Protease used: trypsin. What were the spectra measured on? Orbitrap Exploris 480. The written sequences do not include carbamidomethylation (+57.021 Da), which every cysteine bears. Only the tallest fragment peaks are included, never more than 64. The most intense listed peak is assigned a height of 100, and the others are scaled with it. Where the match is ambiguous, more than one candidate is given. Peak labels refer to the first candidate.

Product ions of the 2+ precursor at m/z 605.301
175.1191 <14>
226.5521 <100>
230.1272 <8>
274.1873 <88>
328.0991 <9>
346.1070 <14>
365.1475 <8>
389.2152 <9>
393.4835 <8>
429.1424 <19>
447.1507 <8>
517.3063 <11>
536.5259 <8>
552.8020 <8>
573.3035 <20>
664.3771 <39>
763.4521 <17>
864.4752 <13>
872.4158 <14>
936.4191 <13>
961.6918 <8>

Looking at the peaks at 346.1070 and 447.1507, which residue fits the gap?
The gap is 101.0437, which matches threonine (T), residue mass 101.0477.

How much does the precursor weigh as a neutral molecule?
1208.587 Da, the result of (m/z minus 1.00728) times 2.

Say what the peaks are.
175.1191 [y(1)]; 274.1873 [y(2)]; 328.0991 [b(3)-H2O]; 346.1070 [b(3)]; 389.2152 [y(3)]; 429.1424 [b(4)-H2O]; 447.1507 [b(4)]; 517.3063 [y(4)]; 573.3035 [parent-CH4SO(2+)]; 664.3771 [y(5)]; 763.4521 [y(6)]; 872.4158 [b(8)-CH4SO]; 936.4191 [b(8)]

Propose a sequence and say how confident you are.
{"[Gln->pyro-Glu]-QSM[Oxidation]TVFKDVR": 0.99}

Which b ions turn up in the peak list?
b3, b4 and b8.